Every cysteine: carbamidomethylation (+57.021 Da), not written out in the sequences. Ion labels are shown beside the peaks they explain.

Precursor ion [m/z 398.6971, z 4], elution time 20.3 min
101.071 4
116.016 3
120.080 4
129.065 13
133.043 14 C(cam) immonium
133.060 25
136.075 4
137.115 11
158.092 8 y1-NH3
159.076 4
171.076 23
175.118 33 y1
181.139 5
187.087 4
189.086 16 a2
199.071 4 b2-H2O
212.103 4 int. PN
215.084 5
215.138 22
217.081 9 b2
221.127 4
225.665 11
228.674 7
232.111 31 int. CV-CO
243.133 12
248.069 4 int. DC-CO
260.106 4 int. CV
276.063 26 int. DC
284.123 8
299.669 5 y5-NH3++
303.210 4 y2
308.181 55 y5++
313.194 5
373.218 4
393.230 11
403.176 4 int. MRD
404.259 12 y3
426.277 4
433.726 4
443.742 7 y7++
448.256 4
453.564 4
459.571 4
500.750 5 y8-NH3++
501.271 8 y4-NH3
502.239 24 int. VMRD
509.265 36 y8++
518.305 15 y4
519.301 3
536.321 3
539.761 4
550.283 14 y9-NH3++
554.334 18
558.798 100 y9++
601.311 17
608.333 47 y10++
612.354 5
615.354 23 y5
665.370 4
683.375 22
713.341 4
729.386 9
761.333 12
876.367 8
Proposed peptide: TDCVVMRDPNTKR
Chance of being right: 99%
Molecular formula: C63H110N22O22S2
Precursor mass error: -0.8 ppm

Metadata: This sample is of Homo sapiens origin. Recorded for this sample: extract: whole proteome; method: triplex SILAC (light/medium/heavy), basic reversed-phase fractionation, Q Exactive; silac mix: light lenalidomide 1 uM, medium lenalidomide 10 uM, heavy DMSO; fraction: 14. The technique used to fragment the peptides was HCD.